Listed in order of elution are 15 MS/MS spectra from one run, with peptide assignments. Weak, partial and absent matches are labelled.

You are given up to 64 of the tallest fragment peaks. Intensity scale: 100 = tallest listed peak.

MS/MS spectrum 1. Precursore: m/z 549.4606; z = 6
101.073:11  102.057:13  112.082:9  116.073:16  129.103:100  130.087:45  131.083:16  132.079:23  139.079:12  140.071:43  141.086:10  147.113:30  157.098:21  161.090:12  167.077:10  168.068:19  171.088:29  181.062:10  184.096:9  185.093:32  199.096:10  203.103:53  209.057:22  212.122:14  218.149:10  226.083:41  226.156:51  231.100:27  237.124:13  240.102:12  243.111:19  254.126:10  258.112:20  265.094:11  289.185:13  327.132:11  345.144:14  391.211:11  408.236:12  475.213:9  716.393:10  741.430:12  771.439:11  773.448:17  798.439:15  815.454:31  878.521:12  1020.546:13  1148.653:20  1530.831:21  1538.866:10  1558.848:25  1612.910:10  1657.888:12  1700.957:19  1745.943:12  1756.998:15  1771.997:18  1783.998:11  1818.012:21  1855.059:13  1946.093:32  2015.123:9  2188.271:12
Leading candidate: TENQTPSSTSAPKPGPRPGPRPGPRPGAQVAAK (prob. 0.90)
Identified fragments: 129.103 = y1-18, 203.103 = a2, 130.087 = y1-17, 1946.093 = y20-17, 147.113 = y1, 231.100 = b2, 1148.653 = y12, 345.144 = b3, 289.185 = y3, 102.057 = immonium E, 2188.271 = y22, 741.430 = y8, 408.236 = int. PGPR, 327.132 = b3-18, 101.073 = immonium Q, 218.149 = y2, 1538.866 = y16-17

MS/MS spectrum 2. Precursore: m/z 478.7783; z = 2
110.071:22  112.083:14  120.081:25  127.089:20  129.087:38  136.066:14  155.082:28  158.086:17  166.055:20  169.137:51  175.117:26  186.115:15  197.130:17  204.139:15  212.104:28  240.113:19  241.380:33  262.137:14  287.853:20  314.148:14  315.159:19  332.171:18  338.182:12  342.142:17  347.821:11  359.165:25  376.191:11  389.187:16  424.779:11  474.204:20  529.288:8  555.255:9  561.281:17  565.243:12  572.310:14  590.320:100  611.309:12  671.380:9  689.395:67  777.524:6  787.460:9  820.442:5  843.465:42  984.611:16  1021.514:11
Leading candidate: IGPVTINSR (prob. 0.99)
Identified fragments: 590.320 = y5, 689.395 = y6, 843.465 = y8, 175.117 = y1, 359.165 = y3-17, 572.310 = y5-18, 376.191 = y3, 671.380 = y6-18

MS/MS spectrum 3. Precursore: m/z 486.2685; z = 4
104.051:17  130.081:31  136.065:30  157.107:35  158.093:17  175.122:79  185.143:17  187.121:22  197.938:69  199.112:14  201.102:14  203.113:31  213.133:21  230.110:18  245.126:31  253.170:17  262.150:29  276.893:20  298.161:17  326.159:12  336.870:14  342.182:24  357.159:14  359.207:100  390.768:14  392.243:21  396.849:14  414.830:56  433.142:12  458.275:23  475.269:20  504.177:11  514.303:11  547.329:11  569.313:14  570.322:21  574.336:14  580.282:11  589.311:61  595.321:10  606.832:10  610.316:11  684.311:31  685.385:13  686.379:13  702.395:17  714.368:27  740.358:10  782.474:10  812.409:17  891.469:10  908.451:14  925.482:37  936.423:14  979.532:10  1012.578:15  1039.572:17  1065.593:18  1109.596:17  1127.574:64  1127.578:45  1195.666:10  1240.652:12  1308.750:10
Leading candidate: TTIKRNPSNDLIMVPSR (prob. 0.90)
Identified fragments: 359.207 = y3, 175.122 = y1, 589.311 = y5, 1127.578 = b10, 157.107 = y1-18, 245.126 = y2-17, 262.150 = y2, 342.182 = y3-17, 458.275 = y4, 104.051 = immonium M, 158.093 = y1-17, 702.395 = y6, 1240.652 = b11

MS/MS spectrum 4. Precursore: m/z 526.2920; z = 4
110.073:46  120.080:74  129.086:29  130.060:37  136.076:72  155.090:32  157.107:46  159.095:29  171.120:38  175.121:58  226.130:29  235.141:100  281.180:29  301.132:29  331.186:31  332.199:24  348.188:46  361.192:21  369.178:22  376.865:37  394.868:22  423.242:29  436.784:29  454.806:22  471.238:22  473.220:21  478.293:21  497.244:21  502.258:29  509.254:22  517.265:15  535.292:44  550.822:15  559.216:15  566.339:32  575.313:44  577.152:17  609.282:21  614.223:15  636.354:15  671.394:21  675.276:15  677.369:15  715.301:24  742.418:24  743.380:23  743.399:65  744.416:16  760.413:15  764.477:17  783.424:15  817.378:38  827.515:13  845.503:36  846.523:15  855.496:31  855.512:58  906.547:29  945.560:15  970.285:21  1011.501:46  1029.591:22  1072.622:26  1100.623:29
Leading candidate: QHIRPGAIVGALANEGGLNSK (prob. 0.90)
Identified fragments: 743.399 = b7-17, 348.188 = y3, 110.073 = immonium H, 575.313 = y6, 855.496 = b8-18, 1100.623 = b11, 742.418 = b7-18, 1029.591 = b10, 361.192 = b3-18, 760.413 = b7, 550.822 = b11^2

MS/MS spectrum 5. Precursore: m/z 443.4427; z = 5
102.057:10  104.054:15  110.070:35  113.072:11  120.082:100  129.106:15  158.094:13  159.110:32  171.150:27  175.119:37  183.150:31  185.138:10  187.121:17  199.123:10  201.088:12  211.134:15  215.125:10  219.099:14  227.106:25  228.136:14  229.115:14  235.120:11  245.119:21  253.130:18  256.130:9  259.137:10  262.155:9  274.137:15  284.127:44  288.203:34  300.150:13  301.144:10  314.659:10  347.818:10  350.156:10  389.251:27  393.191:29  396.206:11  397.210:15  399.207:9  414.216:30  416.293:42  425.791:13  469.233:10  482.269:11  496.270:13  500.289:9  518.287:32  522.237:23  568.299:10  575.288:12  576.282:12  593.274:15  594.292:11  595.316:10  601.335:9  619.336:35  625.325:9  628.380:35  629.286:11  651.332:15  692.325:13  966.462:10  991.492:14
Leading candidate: LYHPGTPLPIFPHDPDLRK (prob. 0.90)
Identified fragments: 120.082 = immonium F, 416.293 = y3, 110.070 = immonium H, 628.380 = y5, 619.336 = y10^2, 414.216 = b3, 393.191 = int. HPGT, 651.332 = b6-18, 396.206 = b3-18, 568.299 = b5, 256.130 = int. PGT

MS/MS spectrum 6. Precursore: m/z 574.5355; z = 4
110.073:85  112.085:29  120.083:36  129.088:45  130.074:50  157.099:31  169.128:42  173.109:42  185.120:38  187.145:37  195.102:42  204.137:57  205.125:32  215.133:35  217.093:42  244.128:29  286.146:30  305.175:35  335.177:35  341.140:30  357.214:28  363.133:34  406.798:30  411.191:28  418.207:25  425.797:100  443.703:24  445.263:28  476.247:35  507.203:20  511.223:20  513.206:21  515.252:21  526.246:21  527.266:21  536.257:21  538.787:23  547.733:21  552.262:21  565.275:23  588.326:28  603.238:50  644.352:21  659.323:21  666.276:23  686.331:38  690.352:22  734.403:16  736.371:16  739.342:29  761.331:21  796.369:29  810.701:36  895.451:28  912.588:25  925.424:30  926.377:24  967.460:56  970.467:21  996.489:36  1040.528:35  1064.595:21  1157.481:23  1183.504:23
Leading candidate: LMEREHEAHSLLGDAASLMGK (prob. 0.90)
Identified fragments: 110.073 = immonium H, 204.137 = y2, 335.177 = y3, 925.424 = b7, 796.369 = b6, 588.326 = y6-18, 659.323 = b5

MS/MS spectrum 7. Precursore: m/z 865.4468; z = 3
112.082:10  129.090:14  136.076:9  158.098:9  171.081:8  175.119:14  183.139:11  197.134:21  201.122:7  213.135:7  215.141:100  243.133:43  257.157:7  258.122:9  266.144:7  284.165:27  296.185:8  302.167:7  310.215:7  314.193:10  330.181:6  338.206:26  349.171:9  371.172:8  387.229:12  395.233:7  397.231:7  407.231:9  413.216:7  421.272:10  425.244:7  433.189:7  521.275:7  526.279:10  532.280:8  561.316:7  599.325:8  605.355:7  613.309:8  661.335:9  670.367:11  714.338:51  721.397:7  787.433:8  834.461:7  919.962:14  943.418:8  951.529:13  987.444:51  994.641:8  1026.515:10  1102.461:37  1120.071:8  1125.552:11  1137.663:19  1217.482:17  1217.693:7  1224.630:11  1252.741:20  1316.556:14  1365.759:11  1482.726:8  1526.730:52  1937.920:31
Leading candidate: EIISTLVGVRPLVDDGTDTYTSSR (prob. 0.90)
Identified fragments: 215.141 = a2, 714.338 = y6, 987.444 = y9, 243.133 = b2, 1102.461 = y10, 1937.920 = y18, 338.206 = b3-18, 1217.482 = y11, 919.962 = y17^2, 1316.556 = y12, 175.119 = y1, 1224.630 = y23-17^2, 526.279 = b5-18, 136.076 = immonium Y, 1120.071 = y21^2, 425.244 = b4-18, 201.122 = int. IS

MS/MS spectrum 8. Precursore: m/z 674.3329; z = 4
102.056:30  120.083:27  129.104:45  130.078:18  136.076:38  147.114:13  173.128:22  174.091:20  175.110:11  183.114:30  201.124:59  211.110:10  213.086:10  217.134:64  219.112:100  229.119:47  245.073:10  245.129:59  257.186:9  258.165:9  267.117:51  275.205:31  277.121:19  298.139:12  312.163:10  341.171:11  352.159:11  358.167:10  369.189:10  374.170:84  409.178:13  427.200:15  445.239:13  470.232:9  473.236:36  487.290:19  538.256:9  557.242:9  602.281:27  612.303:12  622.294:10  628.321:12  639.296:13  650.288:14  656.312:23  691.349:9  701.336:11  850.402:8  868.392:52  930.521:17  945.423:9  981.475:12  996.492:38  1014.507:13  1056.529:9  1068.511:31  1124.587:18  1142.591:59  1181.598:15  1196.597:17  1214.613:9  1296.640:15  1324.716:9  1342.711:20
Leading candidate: YMPFEVEVEDISLPDRTWPDKK (prob. 0.90)
Identified fragments: 374.170 = int. PFE, 1142.591 = y9, 267.117 = a2, 129.104 = y1-18, 136.076 = immonium Y, 275.205 = y2, 102.056 = immonium E, 602.281 = int. PFEVE, 120.083 = immonium F, 656.312 = int. PDRTW, 1342.711 = y11, 487.290 = y4, 1124.587 = y9-18, 930.521 = y7, 147.114 = y1, 369.189 = int. PDR, 1324.716 = y11-18

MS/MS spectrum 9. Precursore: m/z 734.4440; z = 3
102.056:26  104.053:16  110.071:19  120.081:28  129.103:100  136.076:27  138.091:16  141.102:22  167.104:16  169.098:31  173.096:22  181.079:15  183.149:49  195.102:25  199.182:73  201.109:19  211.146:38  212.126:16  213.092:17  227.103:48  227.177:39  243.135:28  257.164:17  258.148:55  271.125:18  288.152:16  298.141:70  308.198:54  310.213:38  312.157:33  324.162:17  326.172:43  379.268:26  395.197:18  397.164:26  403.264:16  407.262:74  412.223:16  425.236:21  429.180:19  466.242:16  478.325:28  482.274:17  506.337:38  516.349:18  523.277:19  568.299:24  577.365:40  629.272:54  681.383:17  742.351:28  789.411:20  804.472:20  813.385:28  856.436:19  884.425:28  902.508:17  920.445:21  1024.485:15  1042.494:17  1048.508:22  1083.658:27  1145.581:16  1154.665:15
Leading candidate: ILESVPPIVVAPEVLELKQK (prob. 0.90)
Identified fragments: 129.103 = y1-18, 199.182 = a2, 258.148 = y2-17, 227.177 = b2, 1083.658 = y9, 102.056 = immonium E, 425.236 = b4-18, 516.349 = y4, 138.091 = y2^2, 403.264 = y3, 1154.665 = y10

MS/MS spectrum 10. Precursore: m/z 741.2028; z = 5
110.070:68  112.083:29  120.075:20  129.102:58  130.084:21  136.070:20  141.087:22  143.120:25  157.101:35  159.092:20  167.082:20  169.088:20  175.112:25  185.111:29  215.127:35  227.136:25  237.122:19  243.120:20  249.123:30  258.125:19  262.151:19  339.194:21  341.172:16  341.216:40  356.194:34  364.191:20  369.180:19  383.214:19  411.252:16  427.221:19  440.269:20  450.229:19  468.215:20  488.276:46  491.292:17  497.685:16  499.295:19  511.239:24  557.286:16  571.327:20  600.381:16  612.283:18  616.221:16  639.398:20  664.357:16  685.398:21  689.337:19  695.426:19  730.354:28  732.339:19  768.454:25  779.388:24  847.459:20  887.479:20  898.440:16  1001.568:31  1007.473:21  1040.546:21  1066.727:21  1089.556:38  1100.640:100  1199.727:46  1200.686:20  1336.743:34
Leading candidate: VAPSILEAKAEGLSSIKEFEEHHVVATVNQLLSR (prob. 0.60); or anything else (prob. 0.40)
Identified fragments: 1100.640 = y10, 110.070 = immonium H, 1199.727 = y11, 1336.743 = y12, 1001.568 = y9, 143.120 = a2, 262.151 = y2

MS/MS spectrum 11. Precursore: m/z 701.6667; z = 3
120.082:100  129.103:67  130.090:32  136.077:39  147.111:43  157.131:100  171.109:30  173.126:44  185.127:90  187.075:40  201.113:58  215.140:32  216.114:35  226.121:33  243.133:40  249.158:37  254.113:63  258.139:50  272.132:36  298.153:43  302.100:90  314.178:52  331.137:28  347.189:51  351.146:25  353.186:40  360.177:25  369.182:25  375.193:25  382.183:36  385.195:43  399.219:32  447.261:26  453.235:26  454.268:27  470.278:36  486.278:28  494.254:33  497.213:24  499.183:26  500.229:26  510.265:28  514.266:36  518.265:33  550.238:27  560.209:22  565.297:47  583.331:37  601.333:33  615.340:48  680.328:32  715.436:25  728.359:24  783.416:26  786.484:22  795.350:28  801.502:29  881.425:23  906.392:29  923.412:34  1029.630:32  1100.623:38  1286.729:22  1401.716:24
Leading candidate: SPSIFFSDVLSQDDAFAEK (prob. 0.90)
Identified fragments: 120.082 = immonium F, 302.100 = int. DDA, 129.103 = y1-18, 254.113 = b3-18, 347.189 = y3, 565.297 = y5, 147.111 = y1, 514.266 = b5-18, 923.412 = y8, 494.254 = y4, 680.328 = y6, 906.392 = y8-17, 795.350 = y7, 497.213 = y9-17^2

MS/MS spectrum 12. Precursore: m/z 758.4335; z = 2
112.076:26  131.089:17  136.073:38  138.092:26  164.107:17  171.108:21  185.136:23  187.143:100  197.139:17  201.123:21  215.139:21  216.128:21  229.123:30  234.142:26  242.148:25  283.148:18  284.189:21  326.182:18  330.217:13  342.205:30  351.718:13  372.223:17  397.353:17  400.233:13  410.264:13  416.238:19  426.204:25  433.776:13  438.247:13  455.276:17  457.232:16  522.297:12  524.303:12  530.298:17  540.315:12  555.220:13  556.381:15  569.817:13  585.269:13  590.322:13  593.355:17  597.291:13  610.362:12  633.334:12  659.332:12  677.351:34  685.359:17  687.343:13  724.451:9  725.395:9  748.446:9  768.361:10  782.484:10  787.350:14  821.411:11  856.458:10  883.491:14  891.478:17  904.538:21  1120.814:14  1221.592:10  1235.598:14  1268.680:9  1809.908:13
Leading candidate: TIIDLLVASGLADSK (prob. 0.90)
Identified fragments: 187.143 = a2, 677.351 = y7, 234.142 = y2, 215.139 = b2, 590.322 = y6, 659.332 = y7-18

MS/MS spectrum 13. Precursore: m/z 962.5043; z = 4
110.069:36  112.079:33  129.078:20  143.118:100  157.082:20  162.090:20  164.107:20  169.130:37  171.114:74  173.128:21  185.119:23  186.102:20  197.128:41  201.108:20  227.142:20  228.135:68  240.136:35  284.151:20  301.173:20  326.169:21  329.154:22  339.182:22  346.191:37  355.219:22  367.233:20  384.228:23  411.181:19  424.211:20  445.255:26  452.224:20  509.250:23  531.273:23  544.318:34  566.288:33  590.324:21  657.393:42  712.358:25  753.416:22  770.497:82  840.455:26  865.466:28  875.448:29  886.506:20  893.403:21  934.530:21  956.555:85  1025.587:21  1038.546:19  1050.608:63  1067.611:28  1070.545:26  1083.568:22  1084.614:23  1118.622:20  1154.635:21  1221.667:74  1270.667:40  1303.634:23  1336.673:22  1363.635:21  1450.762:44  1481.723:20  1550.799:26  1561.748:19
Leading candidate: AVGATSIETEVRTGTPVEALMAIVNDHQADLLVVGNR (prob. 0.90)
Identified fragments: 143.118 = a2, 956.555 = y9, 770.497 = y7, 1221.667 = y11, 171.114 = b2, 228.135 = b3, 1450.762 = y13, 657.393 = y6, 110.069 = immonium H, 544.318 = y5, 445.255 = y4, 1550.799 = y29-18^2, 1084.614 = y10, 329.154 = y3-17, 1336.673 = y12, 326.169 = int. PVE, 1481.723 = b29^2

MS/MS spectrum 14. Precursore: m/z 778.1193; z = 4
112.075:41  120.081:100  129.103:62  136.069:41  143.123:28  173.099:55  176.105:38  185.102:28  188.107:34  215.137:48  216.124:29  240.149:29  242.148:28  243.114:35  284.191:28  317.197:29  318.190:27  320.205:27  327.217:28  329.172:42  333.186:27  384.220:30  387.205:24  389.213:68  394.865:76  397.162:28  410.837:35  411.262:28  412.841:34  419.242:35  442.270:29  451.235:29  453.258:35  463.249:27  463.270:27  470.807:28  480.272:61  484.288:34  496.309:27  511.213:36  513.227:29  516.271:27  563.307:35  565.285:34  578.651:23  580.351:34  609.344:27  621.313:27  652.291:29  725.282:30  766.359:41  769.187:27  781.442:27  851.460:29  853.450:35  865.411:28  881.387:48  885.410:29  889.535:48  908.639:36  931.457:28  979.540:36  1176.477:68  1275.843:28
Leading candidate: SDVKYFEDTEFGLIEAVATIDNGDFGTR (prob. 0.60); or anything else (prob. 0.40)
Identified fragments: 120.081 = immonium F, 881.387 = y8, 766.359 = y7, 333.186 = y3

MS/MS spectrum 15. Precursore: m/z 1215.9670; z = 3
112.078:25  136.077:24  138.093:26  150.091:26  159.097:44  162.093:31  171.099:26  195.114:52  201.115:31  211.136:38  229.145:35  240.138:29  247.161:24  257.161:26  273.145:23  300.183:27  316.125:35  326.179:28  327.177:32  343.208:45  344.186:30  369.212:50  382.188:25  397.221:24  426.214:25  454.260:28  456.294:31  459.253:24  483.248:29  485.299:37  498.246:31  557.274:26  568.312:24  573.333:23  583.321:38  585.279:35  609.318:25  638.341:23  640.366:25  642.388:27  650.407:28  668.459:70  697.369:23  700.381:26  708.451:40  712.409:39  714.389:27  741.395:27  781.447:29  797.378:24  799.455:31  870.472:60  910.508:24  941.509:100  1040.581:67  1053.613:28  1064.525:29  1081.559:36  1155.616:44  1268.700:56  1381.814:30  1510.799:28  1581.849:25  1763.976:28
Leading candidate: LGVLNTDPAAELAEDLQWQAEILDVAASANALPAR (prob. 0.90)
Identified fragments: 941.509 = y10, 1040.581 = y11, 870.472 = y9, 1268.700 = y13, 343.208 = y3, 1155.616 = y12, 712.409 = y7, 1081.559 = b11, 456.294 = y4, 799.455 = y8, 1064.525 = b11-17, 1510.799 = y15, 326.179 = y3-17, 1581.849 = y16

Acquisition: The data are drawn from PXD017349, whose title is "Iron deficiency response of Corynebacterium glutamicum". The sample was obtained from Corynebacterium glutamicum ATCC 13032. The study examines how the soil bacterium Corynebacterium glutamicum adjusts its proteome to iron limitation during growth in glucose minimal medium. Wild-type cells were grown with regular (36 µM) or low (1 µM) iron in biological triplicates, with technical replicates, and harvested in late exponential phase. They were analysed by shotgun nanoLC-MS/MS and SWATH-MS quantification. The sample: strain: ATCC 13032; genotype: wild type; material: cells; medium: glucose minimal medium; time: late exponential phase; treatment: regular iron; dose: 36 µM iron. The proteins were cleaved with trypsin. Spectrometer: TripleTOF 6600.